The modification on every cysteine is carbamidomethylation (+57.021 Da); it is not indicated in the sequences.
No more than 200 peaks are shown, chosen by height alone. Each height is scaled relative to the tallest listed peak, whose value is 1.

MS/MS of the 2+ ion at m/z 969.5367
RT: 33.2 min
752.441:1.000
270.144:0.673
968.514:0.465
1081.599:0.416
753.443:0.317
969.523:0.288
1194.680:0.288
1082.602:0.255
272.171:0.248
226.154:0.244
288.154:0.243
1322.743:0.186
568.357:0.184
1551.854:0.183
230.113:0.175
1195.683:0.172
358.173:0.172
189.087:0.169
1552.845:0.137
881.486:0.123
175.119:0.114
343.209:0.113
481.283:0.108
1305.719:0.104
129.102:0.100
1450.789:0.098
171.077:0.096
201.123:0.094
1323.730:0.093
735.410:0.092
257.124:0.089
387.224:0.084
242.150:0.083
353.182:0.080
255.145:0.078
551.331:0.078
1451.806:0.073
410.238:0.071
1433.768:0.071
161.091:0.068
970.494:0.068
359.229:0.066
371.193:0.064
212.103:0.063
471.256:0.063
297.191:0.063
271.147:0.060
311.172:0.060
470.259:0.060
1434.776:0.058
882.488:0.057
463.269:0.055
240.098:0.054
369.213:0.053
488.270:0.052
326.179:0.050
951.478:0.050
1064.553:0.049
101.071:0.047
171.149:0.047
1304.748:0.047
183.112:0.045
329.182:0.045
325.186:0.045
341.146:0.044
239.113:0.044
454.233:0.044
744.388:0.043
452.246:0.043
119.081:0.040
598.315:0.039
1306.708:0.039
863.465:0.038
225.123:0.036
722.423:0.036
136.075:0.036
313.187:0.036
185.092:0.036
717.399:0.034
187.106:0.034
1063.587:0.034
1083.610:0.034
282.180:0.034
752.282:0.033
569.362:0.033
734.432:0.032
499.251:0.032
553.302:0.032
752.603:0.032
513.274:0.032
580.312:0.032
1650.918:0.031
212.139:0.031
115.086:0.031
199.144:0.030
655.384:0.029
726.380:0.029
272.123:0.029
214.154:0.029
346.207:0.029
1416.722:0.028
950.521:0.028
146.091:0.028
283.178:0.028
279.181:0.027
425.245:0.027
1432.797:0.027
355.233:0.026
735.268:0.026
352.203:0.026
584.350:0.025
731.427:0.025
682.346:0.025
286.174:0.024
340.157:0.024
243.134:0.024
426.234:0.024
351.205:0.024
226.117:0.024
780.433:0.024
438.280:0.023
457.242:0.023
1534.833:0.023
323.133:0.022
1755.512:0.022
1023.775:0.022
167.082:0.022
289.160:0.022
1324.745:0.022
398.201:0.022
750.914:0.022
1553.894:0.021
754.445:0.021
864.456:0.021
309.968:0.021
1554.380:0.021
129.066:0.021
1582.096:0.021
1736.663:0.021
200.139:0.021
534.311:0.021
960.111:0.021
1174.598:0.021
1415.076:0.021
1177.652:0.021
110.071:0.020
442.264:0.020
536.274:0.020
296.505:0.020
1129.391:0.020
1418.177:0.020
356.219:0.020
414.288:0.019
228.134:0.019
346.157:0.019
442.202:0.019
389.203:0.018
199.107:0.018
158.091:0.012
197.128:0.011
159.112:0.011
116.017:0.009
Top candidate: TSVVTQQLLSEPSPKAPR (firm)
Modified residues: none
Formula: C84H144N24O28
Monoisotopic mass: 1937.0582 Da
Intensity explained: 71%
Measured neutral mass: 1937.059 Da
Order taken from the database: T1-S2, L9-S10, P14-K15
Explained peaks: y1 at 175.119 | y2 at 272.171 | y3 at 343.209 | y5 at 568.357 | y6 at 655.384 | y7 at 752.441 | y8 at 881.486 | y10 at 1081.599 | y11 at 1194.680 | y12 at 1322.743 | y13 at 1450.789 | y14 at 1551.854 | y15 at 1650.918 | b2 at 189.087 | b3 at 288.154 | b4 at 387.224 | b5 at 488.270 | b7 at 744.388 | y1-NH3 at 158.091 | y2-NH3 at 255.145 | y3-NH3 at 326.179 | y5-NH3 at 551.331 | y7-H2O at 734.432 | y7-NH3 at 735.410 | y8-H2O at 863.465 | y8-NH3 at 864.456 | y10-H2O at 1063.587 | y11-NH3 at 1177.652 | y12-NH3 at 1305.719 | y13-H2O at 1432.797 | y13-NH3 at 1433.768 | y14-NH3 at 1534.833 | b2-H2O at 171.077 | b3-H2O at 270.144 | b4-H2O at 369.213 | b5-H2O at 470.259 | b6-H2O at 598.315 | b7-H2O at 726.380 | a2 at 161.091 | a4 at 359.229 | int(SV-CO) at 159.112 | int(PS-H2O) at 167.082 | int(VV-CO) at 171.149 | int(VT-H2O) at 183.112 | int(PS) at 185.092 | int(SV) at 187.106 | int(VV) at 199.144 | int(KA) at 200.139 | int(VT) at 201.123 | int(TQ-H2O) at 212.103 | int(QL-CO) at 214.154 | int(PK) at 226.154 | int(TQ) at 230.113 | int(QL) at 242.150 | int(QQ) at 257.124 | int(SVV) at 286.174 | int(PKA) at 297.191 | int(VTQ-H2O) at 311.172 | int(SPK) at 313.187 | int(VTQ) at 329.182 | int(QLL) at 355.233 | int(TQQ) at 358.173 | int(PSPK) at 410.238 | int(QLLS) at 442.264 | int(VTQQ) at 457.242 | int(TQQL) at 471.256 | imm. Q at 101.071 | b3-H2O isotope at 271.147 | b3 isotope at 289.160 | y5 isotope at 569.362 | y7 isotope at 753.443 | y7 2nd isotope at 754.445 | y8 isotope at 882.488 | y10 isotope at 1082.602 | y10 2nd isotope at 1083.610 | y11 isotope at 1195.683 | y13-NH3 isotope at 1434.776 | y14 isotope at 1552.845

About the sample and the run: How were the ions fragmented? By HCD. No biological sample was used; the peptides were synthesised.